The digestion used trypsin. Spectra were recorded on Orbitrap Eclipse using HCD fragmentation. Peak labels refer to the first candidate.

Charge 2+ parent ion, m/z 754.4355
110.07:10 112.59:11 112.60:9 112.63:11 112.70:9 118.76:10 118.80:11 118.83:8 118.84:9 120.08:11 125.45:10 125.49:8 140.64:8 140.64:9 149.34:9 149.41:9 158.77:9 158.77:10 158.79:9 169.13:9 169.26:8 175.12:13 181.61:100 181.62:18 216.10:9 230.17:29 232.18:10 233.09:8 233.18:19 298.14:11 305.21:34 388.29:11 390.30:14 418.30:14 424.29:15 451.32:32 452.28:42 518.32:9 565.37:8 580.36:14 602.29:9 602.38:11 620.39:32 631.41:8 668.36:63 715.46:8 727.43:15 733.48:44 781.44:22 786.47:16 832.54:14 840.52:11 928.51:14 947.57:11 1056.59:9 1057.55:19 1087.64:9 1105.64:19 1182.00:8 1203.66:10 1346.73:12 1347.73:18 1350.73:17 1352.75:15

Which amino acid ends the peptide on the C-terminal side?
Lysine (K).

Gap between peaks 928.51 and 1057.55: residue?
Taking the difference yields 129.04, in agreement with glutamate (E), residue mass 129.04.

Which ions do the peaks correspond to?
451.32 y1; 580.36 y2; 727.43 y3; 840.52 y4; 1056.59 y6; 452.28 b1; 668.36 b3; 781.44 b4; 928.51 b5; 1057.55 b6; 424.29 a1; 120.08 imm(F); 305.21 cleaved tag

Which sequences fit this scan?
(tmtpro)-FTDLFEK(tmtpro), 98%

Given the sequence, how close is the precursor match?
Against the calculated m/z of 754.4362, the error is -1.0 ppm.